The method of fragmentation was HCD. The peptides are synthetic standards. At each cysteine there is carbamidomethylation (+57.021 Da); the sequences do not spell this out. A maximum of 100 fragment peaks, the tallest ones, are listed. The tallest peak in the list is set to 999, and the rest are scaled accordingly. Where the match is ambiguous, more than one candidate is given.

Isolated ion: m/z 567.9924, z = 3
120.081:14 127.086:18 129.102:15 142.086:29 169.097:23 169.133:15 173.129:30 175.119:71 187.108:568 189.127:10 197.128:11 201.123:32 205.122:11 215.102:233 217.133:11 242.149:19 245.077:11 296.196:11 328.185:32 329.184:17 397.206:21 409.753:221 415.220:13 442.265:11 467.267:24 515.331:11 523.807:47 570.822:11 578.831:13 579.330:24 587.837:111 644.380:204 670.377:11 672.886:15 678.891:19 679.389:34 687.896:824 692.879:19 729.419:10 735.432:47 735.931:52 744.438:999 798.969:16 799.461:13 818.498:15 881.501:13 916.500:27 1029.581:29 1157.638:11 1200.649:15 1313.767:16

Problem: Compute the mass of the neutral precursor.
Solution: First m/z − 1.00728, then × 3: 1700.955 Da.

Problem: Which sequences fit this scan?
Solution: DVLSLQLDFRNILR (confidence 99%)

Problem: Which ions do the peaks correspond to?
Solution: 744.438: y12++; 687.896: y11++; 187.108: a2+; 215.102: b2+; 409.753: y6++; 644.380: y10++; 587.837: y9++; 175.119: y1+; 735.931: y12-NH3++; 523.807: y8++; 735.432: y12-H2O++; 679.389: y11-NH3++; 201.123: int. LS; 328.185: b3+; 173.129: int. LS-CO; 1029.581: y8-NH3+; 916.500: y7-NH3+; 467.267: y7++; 579.330: y9-NH3++; 397.206: b4-H2O+; 678.891: y11-H2O++; 242.149: int. LQ; 329.184: int. SLQ; 818.498: y6+; 120.081: F immonium; 578.831: y9-H2O++; 415.220: b4+; 515.331: y4+; 442.265: int. LSLQ; 1157.638: y9-NH3+